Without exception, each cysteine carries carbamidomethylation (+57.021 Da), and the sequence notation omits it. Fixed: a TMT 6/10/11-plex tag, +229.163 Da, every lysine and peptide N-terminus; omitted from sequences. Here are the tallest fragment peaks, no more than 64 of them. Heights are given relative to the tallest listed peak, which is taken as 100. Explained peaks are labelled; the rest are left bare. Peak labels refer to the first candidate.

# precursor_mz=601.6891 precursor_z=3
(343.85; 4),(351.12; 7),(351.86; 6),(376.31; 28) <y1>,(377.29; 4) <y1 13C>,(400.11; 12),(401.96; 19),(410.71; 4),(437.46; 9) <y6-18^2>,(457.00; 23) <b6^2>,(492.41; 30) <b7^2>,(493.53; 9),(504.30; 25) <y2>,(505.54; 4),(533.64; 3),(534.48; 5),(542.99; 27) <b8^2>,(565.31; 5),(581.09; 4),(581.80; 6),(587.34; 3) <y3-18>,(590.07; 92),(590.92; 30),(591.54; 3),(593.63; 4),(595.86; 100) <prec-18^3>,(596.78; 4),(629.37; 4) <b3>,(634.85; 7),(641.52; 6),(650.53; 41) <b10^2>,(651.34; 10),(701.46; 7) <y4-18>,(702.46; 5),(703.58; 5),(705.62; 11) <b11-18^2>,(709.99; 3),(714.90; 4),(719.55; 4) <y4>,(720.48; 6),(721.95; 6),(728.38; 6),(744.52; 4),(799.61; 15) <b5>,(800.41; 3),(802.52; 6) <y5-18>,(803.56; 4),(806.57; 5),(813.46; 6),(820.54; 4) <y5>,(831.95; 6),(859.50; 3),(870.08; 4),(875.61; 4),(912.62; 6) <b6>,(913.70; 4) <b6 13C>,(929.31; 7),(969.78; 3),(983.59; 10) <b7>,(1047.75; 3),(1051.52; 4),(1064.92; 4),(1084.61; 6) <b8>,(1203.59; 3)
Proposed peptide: NWVGILATNTQK
Reliability: very high
Modified residues: only the fixed ones | Theoretical neutral mass: 1802.0456 Da | Intensity explained: 52% | Bond coverage: 7 of 11 | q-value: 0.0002 | Organism: Homo sapiens | Measured neutral mass: 1802.045 Da

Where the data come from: Sample from Homo sapiens. The digestion used trypsin. Acquisition: CID on Orbitrap Fusion. MS2 resolution: low (0.5 m/z tolerance).